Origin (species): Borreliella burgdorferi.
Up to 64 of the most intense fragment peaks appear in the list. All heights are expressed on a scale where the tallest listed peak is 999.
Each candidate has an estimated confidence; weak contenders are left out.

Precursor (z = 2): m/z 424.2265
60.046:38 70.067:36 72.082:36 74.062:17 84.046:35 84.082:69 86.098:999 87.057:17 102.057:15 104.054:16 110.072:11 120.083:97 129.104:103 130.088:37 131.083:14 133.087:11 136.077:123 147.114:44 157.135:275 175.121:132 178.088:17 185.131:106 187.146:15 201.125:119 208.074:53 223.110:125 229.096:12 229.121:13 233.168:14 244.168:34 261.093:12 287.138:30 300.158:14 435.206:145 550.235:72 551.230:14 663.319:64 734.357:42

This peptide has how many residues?
The peptide has 7 residues.

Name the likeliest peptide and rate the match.
IAIDQC[Carbamidomethyl]K
Confidence: confident

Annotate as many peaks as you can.
y1 at 147.114, y3 at 435.206, y4 at 550.235, y5 at 663.319, y6 at 734.357, b2 at 185.131, y1-H2O at 129.104, y1-NH3 at 130.088, a2 at 157.135, int(ID-CO) at 201.125, int(ID) at 229.121, int(AID) at 300.158, imm. Q-NH3 at 84.046, imm. K-NH3 at 84.082, imm. L/I at 86.098, y4 isotope at 551.230

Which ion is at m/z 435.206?
m/z 435.206 corresponds to y3, i.e. the last 3 residues (QCK), charge 1+.

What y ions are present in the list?
y1, y3, y4, y5 and y6.

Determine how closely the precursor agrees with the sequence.
The expected m/z is 424.2207, making the error +13.6 ppm.

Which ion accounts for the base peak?
That's imm. L/I at m/z 86.098, in other words the immonium ion of leucine or isoleucine.